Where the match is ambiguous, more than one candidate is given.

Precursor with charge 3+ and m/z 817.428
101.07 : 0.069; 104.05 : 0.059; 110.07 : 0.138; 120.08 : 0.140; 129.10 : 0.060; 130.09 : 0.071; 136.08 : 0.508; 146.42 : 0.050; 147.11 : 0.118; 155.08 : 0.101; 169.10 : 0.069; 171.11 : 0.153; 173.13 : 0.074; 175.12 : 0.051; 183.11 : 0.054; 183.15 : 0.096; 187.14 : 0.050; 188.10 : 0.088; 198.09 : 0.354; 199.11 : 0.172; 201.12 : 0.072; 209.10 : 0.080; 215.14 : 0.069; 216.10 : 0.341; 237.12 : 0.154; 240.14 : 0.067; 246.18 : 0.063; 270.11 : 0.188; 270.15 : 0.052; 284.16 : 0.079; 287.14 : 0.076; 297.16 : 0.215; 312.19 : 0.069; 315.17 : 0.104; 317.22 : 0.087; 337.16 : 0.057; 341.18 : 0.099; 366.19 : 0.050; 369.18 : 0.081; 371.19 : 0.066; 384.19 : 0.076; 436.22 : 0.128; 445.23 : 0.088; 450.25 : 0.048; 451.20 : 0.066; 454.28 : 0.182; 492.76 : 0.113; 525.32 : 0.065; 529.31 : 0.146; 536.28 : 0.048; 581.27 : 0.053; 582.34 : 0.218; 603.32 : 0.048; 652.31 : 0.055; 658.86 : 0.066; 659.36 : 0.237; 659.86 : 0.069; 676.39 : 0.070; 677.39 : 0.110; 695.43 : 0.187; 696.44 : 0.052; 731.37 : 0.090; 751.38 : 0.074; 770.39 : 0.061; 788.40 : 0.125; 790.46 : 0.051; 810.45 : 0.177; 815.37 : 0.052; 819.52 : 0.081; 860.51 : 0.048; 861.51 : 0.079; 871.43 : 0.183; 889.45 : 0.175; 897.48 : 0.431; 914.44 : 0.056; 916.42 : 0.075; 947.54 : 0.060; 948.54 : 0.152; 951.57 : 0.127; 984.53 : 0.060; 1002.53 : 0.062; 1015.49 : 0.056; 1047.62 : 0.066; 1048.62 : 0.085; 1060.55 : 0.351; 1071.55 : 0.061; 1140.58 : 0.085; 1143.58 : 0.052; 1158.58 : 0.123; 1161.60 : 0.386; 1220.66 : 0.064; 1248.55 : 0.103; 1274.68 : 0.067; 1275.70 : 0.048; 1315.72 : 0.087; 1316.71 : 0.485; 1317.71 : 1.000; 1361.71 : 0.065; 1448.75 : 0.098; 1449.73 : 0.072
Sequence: TPIGSFQGTLSSLTYSDLGAHAVK (prob. 99%)
Chemical formula: C109H172N28O36
Monoisotopic mass: 2449.2489 Da
Share of listed intensity explained: 40%
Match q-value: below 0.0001
Source protein: Acetyl-CoA acetyltransferase (ERG10, A0A1D8PH52)
Taxon: Candida albicans
Neutral mass: 2449.262 Da
Residues the ladder does not order: T1-P2, G4-F6
Fragment annotation:
- immonium Q, 101.07
- immonium H, 110.07
- immonium F, 120.08
- y(1)-18, 129.10
- y(1)-17, 130.09
- immonium Y, 136.08
- y(1), 147.11
- a(2), 171.11
- b(2), 199.11
- y(2), 246.18
- QGT internal, 287.14
- b(3), 312.19
- y(3), 317.22
- y(4), 454.28
- y(5), 525.32
- y(6), 582.34
- b(6), 603.32
- y(7), 695.43
- b(7), 731.37
- b(8)-18, 770.39
- b(8), 788.40
- y(8), 810.45
- b(9)-18, 871.43
- b(9), 889.45
- y(9), 897.48
- b(10), 1002.53
- y(10), 1060.55
- b(11)-18, 1071.55
- y(11)-18, 1143.58
- b(12)-18, 1158.58
- y(11), 1161.60
- y(12), 1274.68
- y(13), 1361.71
- y(14), 1448.75

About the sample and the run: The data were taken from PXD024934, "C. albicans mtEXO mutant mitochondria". The sample was obtained from Candida albicans. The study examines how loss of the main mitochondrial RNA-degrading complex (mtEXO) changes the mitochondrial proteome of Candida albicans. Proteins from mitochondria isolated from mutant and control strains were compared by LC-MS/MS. Conditions of this sample: material: isolated mitochondria; extract: FASP trypsin digest. The proteins underwent trypsin digestion. For these measurements the instrument was LTQ Orbitrap Elite and fragmentation was done by HCD.